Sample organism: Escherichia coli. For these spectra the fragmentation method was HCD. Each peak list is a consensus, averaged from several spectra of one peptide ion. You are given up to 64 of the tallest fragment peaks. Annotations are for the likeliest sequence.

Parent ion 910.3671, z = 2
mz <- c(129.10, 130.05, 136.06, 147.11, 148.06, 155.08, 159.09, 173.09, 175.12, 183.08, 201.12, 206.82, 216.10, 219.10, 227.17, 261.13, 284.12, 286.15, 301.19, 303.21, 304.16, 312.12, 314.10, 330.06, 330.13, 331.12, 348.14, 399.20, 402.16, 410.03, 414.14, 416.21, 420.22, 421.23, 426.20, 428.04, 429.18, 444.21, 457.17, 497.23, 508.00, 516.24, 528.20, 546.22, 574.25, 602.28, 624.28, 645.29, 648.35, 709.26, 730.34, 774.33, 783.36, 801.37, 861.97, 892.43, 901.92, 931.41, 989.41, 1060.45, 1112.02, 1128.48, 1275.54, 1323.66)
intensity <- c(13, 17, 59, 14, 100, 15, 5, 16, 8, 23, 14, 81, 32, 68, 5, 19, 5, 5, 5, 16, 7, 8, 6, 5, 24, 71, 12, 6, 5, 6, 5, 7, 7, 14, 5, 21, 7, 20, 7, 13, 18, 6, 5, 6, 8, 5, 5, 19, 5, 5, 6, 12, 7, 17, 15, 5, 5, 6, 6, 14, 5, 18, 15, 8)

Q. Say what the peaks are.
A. 148.06 [y1], 219.10 [y2], 348.14 [y3], 216.10 [b2], 331.12 [b3], 444.21 [b4], 602.28 [b6], 730.34 [b7], 801.37 [b8], 130.05 [y1-H2O], 330.13 [y3-H2O], 314.10 [b3-NH3], 426.20 [b4-H2O], 497.23 [b5-H2O], 783.36 [b8-H2O], 1128.48 [b11-H3PO4], 1275.54 [b12-H3PO4], 416.21 [a4], 414.14 [S(+79.97)FV internal]

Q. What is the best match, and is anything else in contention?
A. SQDLASQAEES(+79.97)FVEAE
Est. probability: 0.99

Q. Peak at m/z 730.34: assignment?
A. m/z 730.34 corresponds to b7, i.e. the first 7 residues (SQDLASQ), charge 1+.